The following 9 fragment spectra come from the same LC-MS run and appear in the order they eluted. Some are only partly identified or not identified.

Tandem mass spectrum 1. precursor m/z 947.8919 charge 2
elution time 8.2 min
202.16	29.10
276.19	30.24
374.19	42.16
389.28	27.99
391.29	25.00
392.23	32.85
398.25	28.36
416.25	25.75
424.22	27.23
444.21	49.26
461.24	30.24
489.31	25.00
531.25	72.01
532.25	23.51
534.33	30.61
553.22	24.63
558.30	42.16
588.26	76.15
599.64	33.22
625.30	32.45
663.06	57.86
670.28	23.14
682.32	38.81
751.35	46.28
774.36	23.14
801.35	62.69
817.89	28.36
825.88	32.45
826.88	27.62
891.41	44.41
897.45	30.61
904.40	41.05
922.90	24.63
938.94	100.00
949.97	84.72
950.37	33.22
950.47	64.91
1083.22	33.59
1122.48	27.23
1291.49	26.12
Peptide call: unassigned

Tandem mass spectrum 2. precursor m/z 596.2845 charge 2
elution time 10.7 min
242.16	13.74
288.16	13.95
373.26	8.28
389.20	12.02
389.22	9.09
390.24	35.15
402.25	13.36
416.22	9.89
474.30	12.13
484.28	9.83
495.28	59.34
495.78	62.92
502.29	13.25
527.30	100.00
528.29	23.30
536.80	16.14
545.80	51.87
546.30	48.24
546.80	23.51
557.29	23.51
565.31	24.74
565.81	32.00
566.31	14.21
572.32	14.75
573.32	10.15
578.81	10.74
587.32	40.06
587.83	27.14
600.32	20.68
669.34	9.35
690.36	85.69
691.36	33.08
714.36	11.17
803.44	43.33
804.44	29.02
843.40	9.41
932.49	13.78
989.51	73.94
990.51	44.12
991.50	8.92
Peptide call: TTGELYHNEK (confidence 99%)
Peak labels:
y4	527.30
y5	690.36
y8	989.51
y8^2	495.28
y9^2	545.80
y8 iso1	990.51
y6	803.44
parent-18^2	587.32
y3	390.24
y5 iso1	691.36
y6 iso1	804.44
y4 iso1	528.29
y7	932.49
b3-18	242.16
b5	502.29
a5	474.30
b4	389.20
b5-18	484.28
y3-17	373.26

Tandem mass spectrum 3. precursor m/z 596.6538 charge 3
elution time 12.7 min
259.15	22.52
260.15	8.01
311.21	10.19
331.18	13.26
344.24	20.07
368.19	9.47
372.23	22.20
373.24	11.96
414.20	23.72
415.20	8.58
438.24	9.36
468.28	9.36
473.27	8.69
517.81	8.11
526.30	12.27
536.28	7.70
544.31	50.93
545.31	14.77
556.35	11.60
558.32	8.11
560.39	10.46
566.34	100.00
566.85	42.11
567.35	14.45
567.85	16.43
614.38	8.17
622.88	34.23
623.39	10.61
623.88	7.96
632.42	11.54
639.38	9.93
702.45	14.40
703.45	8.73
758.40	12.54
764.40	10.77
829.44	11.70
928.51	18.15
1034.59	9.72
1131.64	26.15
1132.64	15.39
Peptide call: TASGNIIPSSTGAAK(+58.01)AVGK (confidence 35%)
Peak labels:
y12^2	566.34
b6	544.31
y13^2	622.88
y12	1131.64
b5-17	414.20
b10	928.51
y12 iso1	1132.64
b6 iso1	545.31
y7	702.45
b6-18	526.30
y5	560.39
b7-18	639.38
y11	1034.59
b5-17 iso1	415.20
y11^2	517.81

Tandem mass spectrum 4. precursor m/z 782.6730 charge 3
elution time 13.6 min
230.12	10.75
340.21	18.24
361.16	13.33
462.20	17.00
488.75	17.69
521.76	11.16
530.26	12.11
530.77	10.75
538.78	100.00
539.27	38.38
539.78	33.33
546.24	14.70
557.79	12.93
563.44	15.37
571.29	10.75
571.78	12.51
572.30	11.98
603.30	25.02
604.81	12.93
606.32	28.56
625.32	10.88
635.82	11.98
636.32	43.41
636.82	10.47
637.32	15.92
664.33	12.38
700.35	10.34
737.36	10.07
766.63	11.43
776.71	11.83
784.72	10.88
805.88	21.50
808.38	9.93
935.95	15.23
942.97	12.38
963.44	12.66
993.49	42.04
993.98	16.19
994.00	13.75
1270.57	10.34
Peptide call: NDMTTMK(+57.02)YVEPGNAMSGEGEK (confidence 70%); NDMTTM(+57.02)KYVEPGNAMSGEGEK (confidence 5%)
These differ only in where the modification sits.
Peak labels (first sequence):
y11^2	538.78
y18^2	993.49
y6	606.32
y12^2	603.30
b4 or y4	462.20
b5-17	546.24
b3	361.16
y17^2 or b17^2	942.97
b10^2	635.82
parent-18^3	776.71
b8^2	521.76
b2	230.12
b9^2	571.29
b10	1270.57
y7	737.36
y8	808.38

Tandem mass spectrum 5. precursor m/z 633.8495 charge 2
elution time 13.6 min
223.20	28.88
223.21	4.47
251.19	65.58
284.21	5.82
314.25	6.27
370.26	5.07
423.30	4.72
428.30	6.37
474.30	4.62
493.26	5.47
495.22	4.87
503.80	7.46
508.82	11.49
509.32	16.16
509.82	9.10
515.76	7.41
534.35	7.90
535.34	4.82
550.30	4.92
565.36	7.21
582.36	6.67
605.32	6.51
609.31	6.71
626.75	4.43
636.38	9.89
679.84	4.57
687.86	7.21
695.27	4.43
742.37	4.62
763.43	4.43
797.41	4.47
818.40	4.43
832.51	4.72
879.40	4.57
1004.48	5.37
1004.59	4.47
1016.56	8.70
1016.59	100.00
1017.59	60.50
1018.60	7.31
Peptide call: HIPASINVPYR (confidence 45%)
Peak labels:
y9	1016.59
b2	251.19
y9 iso1	1017.59
a2	223.20
y9^2	508.82
y4	534.35
y10^2	565.36
b8	832.51

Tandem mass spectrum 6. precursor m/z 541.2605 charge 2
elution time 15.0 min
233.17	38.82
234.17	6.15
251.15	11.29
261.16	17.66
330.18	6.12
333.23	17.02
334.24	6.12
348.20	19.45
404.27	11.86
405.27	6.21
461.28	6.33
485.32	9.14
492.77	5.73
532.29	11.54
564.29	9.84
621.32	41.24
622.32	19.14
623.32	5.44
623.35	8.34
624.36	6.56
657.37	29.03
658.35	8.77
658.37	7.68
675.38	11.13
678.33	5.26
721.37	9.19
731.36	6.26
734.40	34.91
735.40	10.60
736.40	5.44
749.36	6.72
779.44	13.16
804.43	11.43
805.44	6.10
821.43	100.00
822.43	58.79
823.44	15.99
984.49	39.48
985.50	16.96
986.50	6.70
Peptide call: PYSLGC(+57.02)AWK (confidence 99%)
Peak labels:
y7	821.43
y7 iso1	822.43
y5	621.32
y8	984.49
a2	233.17
y6	734.40
b3	348.20
y5 iso1	622.32
b2	261.16
y2	333.23
y8 iso1	985.50
y3	404.27
parent-18^2	532.29
y7-17	804.43
y6 iso1	735.40
y4	564.29
a7	721.37
b7	749.36
b4	461.28
b7-18	731.36
b3-18	330.18
y7-17 iso1	805.44
y8^2	492.77
b6	678.33

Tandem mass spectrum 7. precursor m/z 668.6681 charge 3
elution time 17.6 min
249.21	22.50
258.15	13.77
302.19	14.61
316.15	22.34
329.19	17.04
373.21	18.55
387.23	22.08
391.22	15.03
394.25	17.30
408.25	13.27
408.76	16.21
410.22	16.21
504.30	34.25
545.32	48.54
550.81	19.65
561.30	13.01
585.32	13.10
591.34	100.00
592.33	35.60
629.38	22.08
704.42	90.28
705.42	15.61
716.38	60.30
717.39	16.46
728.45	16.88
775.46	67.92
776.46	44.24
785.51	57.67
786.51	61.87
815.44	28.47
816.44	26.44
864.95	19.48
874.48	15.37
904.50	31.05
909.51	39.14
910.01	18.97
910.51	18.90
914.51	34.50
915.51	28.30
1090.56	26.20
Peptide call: DAAAMK(+57.02)AVVGEEALSIEDK (confidence 70%); DAAAM(+57.02)KAVVGEEALSIEDK (confidence 5%)
These differ only in where the modification sits.
Peak labels (first sequence):
y5	591.34
y6	704.42
y7	775.46
b7	716.38
y7 iso1	776.46
y17^2	909.51
y5 iso1	592.33
b9	914.51
y4	504.30
y8	904.50
b8	815.44
y10	1090.56
b11^2	550.81
y16-18^2	864.95
y3-18	373.21
b4	329.19
b7 iso1	717.39
y6 iso1	705.42
y3	391.22
b3	258.15
b8^2	408.25

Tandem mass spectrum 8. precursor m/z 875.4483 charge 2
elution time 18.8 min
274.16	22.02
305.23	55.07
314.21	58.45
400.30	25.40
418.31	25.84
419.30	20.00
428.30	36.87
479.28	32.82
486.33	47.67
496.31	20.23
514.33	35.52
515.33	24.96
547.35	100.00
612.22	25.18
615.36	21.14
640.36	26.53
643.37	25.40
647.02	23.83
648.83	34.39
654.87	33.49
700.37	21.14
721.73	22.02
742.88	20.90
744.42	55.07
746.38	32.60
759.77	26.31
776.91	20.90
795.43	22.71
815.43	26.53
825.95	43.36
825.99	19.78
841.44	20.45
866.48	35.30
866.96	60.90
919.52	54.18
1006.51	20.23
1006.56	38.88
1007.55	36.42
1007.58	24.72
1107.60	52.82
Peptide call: VVDISETSC(+57.02)IVELSAK (confidence 99%)
Peak labels:
y5	547.35
b3	314.21
y3	305.23
b7	744.42
y8	919.52
y10	1107.60
a5	486.33
y15^2	825.95
y9	1006.56
b5	514.33
parent-18^2	866.48
y4	418.31
y4-18	400.30
b6	643.37
a6	615.36
b5-18	496.31

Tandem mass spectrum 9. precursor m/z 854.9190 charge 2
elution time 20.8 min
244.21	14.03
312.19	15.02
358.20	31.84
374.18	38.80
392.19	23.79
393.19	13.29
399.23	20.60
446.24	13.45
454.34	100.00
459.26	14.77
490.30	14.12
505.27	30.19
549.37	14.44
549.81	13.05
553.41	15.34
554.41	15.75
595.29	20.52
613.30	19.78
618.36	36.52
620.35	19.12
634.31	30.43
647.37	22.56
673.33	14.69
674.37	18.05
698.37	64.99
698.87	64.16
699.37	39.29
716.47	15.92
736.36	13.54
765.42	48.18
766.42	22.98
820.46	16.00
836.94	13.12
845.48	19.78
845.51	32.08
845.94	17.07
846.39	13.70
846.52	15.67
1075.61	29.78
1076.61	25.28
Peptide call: EFDLETEEYVPLPK (confidence 99%)
Peak labels:
y4	454.34
y6-18	698.37
b3-18	374.18
y7	845.51
b5	634.31
b4	505.27
y9	1075.61
y9 iso1	1076.61
b3	392.19
parent-18^2	845.94
y6	716.47
y5	553.41
y2	244.21

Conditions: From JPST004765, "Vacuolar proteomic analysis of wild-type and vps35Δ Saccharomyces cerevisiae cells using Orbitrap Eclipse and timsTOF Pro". Source species: Saccharomyces cerevisiae. Recorded for this sample: strain: BY4741; material: isolated vacuoles; genotype: vps35 deletion; time: stationary phase. Cleaved with trypsin. The fragment scans are low resolution (about ±0.5 m/z).